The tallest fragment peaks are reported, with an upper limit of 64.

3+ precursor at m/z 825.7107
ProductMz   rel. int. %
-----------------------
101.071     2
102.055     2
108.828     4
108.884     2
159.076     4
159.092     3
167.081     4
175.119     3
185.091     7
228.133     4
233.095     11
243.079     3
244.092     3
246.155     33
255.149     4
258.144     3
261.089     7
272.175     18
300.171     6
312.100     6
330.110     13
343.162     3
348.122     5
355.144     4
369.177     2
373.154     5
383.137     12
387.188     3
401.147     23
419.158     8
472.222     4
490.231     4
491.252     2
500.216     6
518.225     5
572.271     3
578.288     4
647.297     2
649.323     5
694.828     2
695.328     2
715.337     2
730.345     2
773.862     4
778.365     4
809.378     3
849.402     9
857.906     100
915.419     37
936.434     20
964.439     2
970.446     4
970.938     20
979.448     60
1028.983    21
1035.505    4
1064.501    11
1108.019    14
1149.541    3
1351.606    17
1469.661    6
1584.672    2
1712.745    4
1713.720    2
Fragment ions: 175.119 [y1 +R], 246.155 [y2 +A], 694.828 [y13^2], 730.345 [y14^2 +A], 773.862 [y15^2 +S], 809.378 [y16^2 +A], 857.906 [y17^2 +P], 915.419 [y18^2 +D], 979.448 [y19^2 +Q], 1028.983 [y20^2 +V], 1064.501 [y21^2 +A], 1108.019 [y22^2 +S], 261.089 [b2 +EM], 348.122 [b3 +S], 419.158 [b4 +A], 518.225 [b5 +V], 970.446 [y19-H2O^2], 970.938 [y19-NH3^2], 243.079 [b2-H2O], 330.110 [b3-H2O], 401.147 [b4-H2O], 500.216 [b5-H2O], 102.055 [a1], 233.095 [a2], 490.231 [a5], 159.076 [int. SA], 228.133 [int. VQ], 244.092 [int. QD], 258.144 [int. SAV], 343.162 [int. VQD], 101.071 [imm(Q)], 695.328 [y13^2+i]
Best candidate: EMSAVQDPASAAASQANREEADAR
Match confidence: confident, 99%
Calculated monoisotopic mass: 2474.1092 Da
Precursor mass error: +0.4 ppm
Cleavages seen: 12 of 23
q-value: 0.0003
From protein: RRM domain-containing protein (AXG93_2167s1110, A0A176W5I1)
Measured neutral mass: 2474.110 Da
Likely co-fragmented peptide: WISDNVSAEASSQTR, 2+, precursor 825.89. Ions: 300.171 [b2], 491.252 [y4], 578.288 [y5], 649.323 [y6], 715.337 [b6], 778.365 [y7], 849.402 [y8], 936.434 [y9], 1035.505 [y10], 1149.541 [y11], 1351.606 [y13]

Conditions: The sample was taken from Marchantia polymorpha. Peptides were generated by digestion with trypsin. MS/MS on Q Exactive Plus, fragmentation by HCD.